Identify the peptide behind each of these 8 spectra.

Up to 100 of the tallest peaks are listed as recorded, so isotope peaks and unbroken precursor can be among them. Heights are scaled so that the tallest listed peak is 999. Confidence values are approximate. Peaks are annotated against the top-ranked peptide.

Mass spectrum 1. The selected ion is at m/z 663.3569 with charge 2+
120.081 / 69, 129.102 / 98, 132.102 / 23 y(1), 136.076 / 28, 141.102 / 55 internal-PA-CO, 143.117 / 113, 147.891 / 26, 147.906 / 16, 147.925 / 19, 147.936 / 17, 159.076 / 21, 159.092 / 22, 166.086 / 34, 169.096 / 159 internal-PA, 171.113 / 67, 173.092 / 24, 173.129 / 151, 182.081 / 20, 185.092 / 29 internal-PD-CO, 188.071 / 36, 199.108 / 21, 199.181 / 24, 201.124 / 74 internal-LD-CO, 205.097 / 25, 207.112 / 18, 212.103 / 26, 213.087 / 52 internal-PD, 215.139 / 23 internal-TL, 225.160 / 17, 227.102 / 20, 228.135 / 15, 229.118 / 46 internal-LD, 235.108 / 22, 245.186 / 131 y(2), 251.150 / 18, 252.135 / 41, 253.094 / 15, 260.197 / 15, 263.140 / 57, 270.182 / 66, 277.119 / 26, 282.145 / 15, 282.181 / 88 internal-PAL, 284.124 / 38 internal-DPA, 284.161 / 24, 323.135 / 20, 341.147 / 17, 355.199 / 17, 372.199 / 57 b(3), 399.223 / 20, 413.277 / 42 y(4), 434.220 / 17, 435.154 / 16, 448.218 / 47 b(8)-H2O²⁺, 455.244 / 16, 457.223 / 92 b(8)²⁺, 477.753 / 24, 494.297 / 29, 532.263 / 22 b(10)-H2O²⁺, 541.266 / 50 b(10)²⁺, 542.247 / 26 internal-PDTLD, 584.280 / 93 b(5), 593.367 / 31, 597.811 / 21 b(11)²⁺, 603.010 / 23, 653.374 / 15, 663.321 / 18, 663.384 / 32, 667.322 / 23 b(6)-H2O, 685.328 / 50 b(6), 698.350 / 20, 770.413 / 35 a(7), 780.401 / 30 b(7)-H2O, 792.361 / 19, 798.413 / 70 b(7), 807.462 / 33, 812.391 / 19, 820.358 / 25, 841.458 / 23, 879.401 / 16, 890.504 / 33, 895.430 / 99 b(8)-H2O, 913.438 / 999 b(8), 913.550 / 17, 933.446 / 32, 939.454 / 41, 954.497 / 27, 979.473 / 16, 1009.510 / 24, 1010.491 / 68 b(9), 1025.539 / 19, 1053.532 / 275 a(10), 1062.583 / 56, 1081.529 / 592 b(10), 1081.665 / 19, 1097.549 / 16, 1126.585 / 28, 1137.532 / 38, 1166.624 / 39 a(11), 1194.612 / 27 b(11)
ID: TNRPDTLDPALL (confident)
Mods: none; Chemical formula: C57H96N16O20; Matched intensity: 63%; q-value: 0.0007; Order taken from the database: T1-R3, P4-D5

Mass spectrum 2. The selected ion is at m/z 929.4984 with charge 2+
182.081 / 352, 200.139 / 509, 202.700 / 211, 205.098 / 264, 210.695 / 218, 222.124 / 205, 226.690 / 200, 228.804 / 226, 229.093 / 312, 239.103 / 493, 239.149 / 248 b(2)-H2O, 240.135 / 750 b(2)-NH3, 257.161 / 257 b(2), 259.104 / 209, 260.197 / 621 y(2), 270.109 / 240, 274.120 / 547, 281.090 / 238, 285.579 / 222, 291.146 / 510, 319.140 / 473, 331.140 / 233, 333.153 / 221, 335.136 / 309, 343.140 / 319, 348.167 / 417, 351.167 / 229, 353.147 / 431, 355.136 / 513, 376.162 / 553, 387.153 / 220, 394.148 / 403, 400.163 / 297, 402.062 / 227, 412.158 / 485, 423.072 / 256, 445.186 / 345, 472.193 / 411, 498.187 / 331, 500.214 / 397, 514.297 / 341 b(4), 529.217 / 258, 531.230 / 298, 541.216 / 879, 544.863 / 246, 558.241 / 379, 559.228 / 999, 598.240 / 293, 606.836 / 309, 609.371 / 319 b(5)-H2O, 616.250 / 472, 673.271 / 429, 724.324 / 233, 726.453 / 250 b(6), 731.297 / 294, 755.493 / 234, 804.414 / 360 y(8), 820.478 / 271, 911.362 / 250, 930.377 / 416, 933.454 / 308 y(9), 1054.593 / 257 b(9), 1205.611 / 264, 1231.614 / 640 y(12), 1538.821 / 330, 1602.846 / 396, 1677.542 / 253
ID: KQEKIVQAEGEAESAKL (fairly confident)
Mods: none; Chemical formula: C79H136N22O29; Matched intensity: 18%; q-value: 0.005; Order taken from the database: K1-Q2, E3-K4, Q7-A8, G10-A15, K16-L17

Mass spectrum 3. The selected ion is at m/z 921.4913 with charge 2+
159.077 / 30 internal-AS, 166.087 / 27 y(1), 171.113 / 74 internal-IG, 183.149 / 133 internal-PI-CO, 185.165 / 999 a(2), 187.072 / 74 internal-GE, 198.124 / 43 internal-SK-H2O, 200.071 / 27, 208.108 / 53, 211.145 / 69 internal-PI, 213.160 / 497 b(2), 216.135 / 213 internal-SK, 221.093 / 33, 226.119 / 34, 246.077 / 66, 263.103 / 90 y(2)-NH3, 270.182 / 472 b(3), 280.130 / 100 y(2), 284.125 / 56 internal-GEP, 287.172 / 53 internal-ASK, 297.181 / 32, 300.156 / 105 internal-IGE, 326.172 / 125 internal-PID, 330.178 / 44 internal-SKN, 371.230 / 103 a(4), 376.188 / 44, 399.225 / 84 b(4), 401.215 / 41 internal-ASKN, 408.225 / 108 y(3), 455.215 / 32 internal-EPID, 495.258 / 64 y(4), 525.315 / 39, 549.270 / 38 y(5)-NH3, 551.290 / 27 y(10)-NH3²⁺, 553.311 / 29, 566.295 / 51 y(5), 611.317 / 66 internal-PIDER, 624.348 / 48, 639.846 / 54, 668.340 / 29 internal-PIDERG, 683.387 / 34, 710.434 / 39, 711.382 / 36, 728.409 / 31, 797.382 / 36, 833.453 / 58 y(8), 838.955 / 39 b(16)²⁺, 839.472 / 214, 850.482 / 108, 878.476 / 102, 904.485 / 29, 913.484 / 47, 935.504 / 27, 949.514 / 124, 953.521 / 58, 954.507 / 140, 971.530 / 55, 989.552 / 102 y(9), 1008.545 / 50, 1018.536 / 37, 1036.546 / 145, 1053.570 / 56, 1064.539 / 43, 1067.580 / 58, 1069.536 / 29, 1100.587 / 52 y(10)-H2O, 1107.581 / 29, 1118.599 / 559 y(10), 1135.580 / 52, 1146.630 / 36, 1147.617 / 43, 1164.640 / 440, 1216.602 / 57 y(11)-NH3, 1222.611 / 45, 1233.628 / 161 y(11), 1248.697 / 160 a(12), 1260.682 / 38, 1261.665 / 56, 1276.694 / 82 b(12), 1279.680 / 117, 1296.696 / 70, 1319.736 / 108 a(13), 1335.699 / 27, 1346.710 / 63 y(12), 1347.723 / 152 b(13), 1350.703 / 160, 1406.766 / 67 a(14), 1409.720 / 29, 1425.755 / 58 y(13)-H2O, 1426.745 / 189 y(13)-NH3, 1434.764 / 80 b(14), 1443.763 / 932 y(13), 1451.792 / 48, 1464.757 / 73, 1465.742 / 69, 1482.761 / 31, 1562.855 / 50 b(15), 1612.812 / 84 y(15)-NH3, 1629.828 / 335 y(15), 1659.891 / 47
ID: VIGEPIDERGPIASKNF (confident)
Mods: none; Chemical formula: C82H132N22O26; Matched intensity: 68%; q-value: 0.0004; Order taken from the database: V1-I2, G10-I12

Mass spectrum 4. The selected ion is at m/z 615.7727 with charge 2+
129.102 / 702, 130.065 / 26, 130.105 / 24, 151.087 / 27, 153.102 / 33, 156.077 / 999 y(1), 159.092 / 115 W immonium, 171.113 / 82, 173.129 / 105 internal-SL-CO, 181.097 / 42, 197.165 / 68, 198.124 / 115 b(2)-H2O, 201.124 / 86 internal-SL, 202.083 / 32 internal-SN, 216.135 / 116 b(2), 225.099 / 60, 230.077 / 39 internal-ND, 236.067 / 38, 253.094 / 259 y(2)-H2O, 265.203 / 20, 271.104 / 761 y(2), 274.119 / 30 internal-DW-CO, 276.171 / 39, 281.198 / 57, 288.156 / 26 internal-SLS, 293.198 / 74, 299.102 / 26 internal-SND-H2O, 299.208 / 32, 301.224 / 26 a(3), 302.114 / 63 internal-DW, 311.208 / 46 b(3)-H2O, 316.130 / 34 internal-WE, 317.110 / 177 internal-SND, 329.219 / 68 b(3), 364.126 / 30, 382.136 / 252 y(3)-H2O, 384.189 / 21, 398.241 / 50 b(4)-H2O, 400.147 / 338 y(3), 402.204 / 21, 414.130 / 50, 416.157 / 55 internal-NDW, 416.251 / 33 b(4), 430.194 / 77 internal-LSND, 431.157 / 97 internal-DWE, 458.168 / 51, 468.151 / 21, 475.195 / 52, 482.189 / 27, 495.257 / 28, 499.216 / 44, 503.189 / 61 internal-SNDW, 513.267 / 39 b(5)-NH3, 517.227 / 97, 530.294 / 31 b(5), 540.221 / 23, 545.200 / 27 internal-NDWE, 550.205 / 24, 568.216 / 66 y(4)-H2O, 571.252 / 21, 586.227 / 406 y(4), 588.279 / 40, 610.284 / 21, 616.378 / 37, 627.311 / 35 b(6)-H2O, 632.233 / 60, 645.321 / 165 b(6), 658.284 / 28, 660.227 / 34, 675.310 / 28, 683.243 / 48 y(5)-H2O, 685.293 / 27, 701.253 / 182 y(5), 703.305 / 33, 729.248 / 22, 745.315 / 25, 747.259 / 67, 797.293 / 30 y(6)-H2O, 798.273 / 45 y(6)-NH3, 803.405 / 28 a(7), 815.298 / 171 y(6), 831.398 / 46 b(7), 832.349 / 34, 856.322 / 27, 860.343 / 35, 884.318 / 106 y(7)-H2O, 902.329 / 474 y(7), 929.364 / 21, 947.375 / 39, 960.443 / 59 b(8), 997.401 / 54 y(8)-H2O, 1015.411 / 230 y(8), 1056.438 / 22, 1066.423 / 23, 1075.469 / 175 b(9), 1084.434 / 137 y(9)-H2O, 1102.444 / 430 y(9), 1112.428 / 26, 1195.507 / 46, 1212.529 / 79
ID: KSLSNDWEDH (confident)
Mods: none; Chemical formula: C52H75N15O20; Matched intensity: 73%; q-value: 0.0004; Order taken from the database: none

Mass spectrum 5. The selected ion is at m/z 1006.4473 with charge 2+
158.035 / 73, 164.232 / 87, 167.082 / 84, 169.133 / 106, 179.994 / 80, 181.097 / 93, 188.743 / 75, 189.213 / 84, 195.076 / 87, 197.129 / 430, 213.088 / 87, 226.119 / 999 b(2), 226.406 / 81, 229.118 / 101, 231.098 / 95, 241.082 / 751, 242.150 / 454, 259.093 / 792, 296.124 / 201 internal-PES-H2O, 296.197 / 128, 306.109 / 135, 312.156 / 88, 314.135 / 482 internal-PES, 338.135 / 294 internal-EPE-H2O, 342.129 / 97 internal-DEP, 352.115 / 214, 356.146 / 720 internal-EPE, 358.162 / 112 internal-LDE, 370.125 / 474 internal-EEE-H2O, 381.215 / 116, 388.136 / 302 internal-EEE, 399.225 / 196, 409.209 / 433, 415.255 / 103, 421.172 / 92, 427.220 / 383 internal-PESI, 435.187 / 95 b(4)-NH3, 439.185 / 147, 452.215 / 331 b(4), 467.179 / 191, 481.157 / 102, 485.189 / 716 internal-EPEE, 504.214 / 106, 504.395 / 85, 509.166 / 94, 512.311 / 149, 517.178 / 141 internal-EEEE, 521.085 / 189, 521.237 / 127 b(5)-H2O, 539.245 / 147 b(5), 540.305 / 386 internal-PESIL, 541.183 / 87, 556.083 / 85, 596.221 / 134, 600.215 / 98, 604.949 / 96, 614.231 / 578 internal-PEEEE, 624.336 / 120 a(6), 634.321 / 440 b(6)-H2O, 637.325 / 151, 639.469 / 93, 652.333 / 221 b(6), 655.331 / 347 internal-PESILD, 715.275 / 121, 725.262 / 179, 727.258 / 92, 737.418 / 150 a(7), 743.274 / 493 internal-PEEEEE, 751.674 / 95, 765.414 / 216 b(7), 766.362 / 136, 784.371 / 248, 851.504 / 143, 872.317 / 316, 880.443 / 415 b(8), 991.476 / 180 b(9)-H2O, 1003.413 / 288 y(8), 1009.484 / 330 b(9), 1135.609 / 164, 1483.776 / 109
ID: PQPESILDEPEEEEEEL (fairly confident)
Mods: none; Chemical formula: C85H130N18O38; Matched intensity: 54%; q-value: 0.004; Order taken from the database: P1-Q2, P3-E4, P10-L17

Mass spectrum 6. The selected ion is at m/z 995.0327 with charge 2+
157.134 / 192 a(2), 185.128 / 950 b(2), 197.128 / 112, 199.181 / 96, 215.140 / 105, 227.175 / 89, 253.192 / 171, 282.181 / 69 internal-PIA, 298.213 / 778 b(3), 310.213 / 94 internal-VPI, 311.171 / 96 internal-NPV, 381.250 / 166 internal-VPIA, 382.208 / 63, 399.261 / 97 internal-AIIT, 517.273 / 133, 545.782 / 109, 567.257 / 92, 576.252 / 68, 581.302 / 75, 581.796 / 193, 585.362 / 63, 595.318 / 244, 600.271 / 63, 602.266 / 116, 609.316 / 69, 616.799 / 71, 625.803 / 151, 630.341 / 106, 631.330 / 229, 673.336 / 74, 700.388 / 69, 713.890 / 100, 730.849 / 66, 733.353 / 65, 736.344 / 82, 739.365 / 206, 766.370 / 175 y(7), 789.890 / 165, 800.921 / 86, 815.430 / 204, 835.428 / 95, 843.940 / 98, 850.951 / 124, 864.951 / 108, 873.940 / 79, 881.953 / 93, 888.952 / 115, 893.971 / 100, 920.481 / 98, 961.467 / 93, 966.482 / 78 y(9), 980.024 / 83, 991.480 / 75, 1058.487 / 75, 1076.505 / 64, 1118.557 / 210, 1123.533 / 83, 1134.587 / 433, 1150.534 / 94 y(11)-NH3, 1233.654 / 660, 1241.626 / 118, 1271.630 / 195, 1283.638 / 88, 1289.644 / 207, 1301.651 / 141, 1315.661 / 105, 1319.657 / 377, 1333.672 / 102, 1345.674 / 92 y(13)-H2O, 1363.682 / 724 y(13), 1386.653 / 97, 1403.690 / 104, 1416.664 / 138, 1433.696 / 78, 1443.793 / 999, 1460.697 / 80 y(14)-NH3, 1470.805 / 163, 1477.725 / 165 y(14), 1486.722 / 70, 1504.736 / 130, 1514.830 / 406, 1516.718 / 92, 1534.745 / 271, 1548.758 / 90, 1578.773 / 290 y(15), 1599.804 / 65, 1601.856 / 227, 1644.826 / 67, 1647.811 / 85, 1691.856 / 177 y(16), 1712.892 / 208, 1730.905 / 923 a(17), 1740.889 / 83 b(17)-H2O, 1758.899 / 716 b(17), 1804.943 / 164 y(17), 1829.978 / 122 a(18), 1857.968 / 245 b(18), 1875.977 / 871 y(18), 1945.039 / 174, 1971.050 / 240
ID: IAIITNPVNSTVPIASEVL, carrying a calcium ion in place of two protons (+37.947 Da) at an undetermined site (fairly confident)

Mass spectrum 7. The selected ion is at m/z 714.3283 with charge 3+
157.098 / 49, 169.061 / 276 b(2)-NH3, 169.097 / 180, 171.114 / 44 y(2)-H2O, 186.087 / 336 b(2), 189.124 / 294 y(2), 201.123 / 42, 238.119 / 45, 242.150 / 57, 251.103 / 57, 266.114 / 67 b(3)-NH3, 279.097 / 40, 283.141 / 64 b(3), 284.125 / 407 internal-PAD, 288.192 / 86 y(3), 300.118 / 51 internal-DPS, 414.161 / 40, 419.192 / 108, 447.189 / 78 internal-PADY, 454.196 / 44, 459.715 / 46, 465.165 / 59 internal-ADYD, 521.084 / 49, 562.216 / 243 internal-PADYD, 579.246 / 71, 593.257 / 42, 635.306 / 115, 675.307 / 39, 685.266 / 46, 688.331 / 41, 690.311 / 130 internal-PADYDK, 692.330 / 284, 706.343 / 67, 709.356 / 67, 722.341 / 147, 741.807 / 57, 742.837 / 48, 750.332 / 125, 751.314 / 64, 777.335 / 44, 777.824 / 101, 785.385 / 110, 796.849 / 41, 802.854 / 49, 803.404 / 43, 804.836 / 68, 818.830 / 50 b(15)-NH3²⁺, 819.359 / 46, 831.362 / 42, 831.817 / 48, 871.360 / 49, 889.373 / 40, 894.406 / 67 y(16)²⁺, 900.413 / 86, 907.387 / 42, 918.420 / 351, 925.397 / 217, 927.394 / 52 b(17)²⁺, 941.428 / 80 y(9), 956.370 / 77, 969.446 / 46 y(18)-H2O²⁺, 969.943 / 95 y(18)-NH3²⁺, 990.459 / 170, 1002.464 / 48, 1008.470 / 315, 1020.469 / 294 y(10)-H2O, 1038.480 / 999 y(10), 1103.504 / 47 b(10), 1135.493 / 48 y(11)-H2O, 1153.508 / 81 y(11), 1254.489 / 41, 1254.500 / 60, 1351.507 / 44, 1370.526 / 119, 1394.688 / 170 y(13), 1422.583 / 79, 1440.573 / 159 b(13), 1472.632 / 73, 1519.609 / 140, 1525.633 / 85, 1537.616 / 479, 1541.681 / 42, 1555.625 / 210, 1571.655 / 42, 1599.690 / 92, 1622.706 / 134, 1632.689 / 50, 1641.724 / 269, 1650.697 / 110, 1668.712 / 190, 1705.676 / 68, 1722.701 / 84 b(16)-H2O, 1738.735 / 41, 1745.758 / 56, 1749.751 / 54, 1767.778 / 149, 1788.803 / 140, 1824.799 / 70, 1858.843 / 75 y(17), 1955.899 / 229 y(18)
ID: ANPADYDKIDPSDNVSIVGL with a calcium ion in place of two protons (+37.947 Da); the site is not settled (fairly confident)

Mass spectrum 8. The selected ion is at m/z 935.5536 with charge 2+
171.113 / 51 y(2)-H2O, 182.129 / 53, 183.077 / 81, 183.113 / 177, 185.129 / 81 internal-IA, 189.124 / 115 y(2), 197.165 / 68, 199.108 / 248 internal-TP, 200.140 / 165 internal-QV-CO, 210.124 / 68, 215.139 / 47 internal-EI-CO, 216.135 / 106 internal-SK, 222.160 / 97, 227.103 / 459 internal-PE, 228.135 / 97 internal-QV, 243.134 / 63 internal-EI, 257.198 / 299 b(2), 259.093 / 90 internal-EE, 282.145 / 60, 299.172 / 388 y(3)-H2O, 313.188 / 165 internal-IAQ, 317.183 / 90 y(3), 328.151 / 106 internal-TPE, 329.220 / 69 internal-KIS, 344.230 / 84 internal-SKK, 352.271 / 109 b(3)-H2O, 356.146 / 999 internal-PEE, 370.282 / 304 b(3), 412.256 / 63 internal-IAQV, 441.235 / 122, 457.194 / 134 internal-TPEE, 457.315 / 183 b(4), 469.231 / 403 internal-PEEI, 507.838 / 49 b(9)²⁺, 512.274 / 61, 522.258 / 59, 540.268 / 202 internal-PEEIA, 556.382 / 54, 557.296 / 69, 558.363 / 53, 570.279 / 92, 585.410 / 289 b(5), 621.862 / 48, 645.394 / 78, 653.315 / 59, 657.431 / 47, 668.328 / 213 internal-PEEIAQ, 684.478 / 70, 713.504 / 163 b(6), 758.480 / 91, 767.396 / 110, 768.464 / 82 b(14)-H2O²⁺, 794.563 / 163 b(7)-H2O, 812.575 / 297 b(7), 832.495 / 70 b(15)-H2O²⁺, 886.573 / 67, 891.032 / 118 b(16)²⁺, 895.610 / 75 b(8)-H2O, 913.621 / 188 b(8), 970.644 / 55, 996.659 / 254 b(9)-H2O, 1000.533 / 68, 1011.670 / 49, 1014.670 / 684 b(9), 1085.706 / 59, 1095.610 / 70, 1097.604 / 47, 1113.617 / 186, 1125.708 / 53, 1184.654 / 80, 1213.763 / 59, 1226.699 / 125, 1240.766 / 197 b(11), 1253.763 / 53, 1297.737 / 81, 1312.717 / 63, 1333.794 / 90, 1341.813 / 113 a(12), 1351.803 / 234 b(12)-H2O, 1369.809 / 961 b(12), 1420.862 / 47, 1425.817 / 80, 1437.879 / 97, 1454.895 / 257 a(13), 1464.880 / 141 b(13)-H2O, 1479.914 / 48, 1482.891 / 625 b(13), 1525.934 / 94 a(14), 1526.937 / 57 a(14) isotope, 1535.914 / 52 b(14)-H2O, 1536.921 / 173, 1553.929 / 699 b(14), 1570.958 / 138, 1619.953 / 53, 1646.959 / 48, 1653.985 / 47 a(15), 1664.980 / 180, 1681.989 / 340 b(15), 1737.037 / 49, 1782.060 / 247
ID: KKISKKVTTPEEIAQVA (confident)
Mods: none; Chemical formula: C83H148N22O26; Matched intensity: 74%; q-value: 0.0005; Order taken from the database: P10-E11

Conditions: The sample material stems from Caenorhabditis elegans. For digestion, chymotrypsin was used.